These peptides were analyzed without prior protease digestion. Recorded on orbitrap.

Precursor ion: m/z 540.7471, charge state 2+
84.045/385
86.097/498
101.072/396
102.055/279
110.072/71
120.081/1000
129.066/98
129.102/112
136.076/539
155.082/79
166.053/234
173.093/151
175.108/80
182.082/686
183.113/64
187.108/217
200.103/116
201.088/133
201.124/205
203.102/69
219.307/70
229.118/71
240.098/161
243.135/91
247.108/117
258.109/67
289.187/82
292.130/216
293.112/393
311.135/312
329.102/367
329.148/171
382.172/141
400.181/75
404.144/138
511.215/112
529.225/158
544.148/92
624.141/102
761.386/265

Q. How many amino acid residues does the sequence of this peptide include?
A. Peptide length = 9 residues.

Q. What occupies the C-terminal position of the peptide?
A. Tyrosine, i.e. Y.

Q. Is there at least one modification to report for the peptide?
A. No, there is none to report.

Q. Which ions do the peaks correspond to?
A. 182.082 is y1 +Y, 201.088 is b2 +EA, 329.148 is b3 +Q, 400.181 is b4 +A, 529.225 is b5 +E, 292.130 is y2-H2O, 293.112 is y2-NH3, 311.135 is b3-H2O, 382.172 is b4-H2O, 511.215 is b5-H2O, 102.055 is a1, 173.093 is a2, 200.103 is internal AQ, 240.098 is internal EQ-H2O, 243.135 is internal EI, 258.109 is internal EQ, 84.045 is immonium E-H2O, 86.097 is immonium L/I, 101.072 is immonium Q, 136.076 is immonium Y

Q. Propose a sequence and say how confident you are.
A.
* EAQAEIEQY - 99%

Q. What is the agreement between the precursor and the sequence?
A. m/z calculated: 540.7458. Resulting error: +2.3 ppm.

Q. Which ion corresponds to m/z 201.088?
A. Ion b2 is the peak at m/z 201.088: the first 2 residues (EA), charge 1+.